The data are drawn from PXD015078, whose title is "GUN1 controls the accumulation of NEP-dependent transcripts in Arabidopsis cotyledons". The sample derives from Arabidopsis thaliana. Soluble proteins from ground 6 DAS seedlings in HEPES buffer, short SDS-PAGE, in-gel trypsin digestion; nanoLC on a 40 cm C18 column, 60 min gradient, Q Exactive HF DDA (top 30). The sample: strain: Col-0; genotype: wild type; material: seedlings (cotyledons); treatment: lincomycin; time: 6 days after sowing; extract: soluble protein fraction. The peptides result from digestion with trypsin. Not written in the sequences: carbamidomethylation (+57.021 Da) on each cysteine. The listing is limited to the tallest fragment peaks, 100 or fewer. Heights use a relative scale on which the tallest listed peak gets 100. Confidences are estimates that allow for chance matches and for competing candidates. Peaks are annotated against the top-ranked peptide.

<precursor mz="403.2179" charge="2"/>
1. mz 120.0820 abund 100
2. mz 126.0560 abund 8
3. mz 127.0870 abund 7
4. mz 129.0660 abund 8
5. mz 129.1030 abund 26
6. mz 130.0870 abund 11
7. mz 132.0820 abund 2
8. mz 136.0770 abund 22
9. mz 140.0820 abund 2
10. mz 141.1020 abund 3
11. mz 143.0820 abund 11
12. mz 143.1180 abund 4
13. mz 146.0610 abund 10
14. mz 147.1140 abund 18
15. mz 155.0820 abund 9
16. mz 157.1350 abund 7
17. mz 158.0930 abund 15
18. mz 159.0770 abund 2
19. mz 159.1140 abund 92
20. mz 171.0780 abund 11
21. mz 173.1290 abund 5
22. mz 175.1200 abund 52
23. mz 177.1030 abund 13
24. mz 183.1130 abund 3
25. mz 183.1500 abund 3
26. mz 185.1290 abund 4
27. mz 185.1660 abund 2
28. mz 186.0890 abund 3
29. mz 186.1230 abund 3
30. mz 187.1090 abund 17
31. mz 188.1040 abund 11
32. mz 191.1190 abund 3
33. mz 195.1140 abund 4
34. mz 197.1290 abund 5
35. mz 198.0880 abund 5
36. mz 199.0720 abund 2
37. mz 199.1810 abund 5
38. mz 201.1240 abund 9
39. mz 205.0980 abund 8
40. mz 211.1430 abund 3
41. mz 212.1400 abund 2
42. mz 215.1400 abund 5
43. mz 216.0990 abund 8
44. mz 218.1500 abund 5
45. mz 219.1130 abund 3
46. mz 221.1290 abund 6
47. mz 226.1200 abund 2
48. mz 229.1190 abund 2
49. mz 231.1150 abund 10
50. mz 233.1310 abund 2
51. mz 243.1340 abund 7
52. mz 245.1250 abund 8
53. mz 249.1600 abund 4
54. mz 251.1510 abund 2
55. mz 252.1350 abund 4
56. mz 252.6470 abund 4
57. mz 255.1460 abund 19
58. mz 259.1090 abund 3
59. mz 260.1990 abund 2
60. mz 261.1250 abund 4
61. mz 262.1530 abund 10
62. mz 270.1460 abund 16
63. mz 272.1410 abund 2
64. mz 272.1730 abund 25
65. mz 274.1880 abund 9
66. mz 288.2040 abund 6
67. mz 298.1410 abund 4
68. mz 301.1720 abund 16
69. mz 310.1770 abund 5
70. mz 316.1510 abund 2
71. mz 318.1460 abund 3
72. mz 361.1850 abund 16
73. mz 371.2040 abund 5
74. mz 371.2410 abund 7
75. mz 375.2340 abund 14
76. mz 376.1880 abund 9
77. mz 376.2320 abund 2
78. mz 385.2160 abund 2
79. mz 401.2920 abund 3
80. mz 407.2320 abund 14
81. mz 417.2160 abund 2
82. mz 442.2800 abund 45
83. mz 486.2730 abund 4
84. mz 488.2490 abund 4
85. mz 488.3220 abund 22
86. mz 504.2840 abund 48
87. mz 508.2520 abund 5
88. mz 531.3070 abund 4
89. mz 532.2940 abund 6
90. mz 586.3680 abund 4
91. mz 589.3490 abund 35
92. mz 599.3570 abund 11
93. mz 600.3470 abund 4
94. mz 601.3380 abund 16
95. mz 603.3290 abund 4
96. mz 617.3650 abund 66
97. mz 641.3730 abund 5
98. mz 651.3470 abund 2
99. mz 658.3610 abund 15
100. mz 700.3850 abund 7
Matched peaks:
120.0820	imm. F
504.2840	y4+
129.1030	y1-H2O+
136.0770	imm. Y
147.1140	y1+
601.3380	y5+
301.1720	y5++
658.3610	y6+
407.2320	y3+
177.1030	a2+
130.0870	y1-NH3+
205.0980	b2+
310.1770	y2+
252.1350	internal GPP
486.2730	y4-H2O+
252.6470	y4++
Suggested sequence: FGPPPYK, probability 0.99
Modifications: none
Formula: C41H56N8O9
Theoretical neutral mass: 804.4170 Da
Precursor mass error: +5.2 ppm
Intensity explained: 29%
Cleavages seen: 6 of 6
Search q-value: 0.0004
Residues whose order the peaks leave open: none